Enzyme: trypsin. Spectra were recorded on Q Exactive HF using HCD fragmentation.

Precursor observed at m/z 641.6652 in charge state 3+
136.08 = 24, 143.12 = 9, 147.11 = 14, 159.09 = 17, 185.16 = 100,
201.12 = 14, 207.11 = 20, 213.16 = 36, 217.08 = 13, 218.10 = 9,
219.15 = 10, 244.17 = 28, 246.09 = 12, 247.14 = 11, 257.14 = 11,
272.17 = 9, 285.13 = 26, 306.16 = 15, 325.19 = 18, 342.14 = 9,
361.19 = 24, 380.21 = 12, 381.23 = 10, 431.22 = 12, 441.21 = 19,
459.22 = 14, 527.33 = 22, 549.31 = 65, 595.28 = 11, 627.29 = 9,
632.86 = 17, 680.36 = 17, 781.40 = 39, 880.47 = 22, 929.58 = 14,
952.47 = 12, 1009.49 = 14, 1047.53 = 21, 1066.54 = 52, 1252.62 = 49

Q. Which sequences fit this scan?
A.
1. IVTGGSGVWGEVTMPAHPK - 0.99

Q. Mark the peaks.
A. 147.11 y1, 159.09 immonium W, 185.16 a2, 201.12 int VT, 213.16 b2, 244.17 y2, 306.16 int PAH, 381.23 y3, 549.31 y5, 680.36 y6, 781.40 y7, 880.47 y8, 1066.54 y10, 1252.62 y11

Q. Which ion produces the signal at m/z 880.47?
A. Peak at m/z 880.47, assigned y8: the last 8 residues (VTMPAHPK), charge 1+.

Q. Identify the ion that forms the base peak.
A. m/z 185.16 is a2: the first 2 residues (IV), charge 1+, minus CO.

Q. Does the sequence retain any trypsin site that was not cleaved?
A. Zero.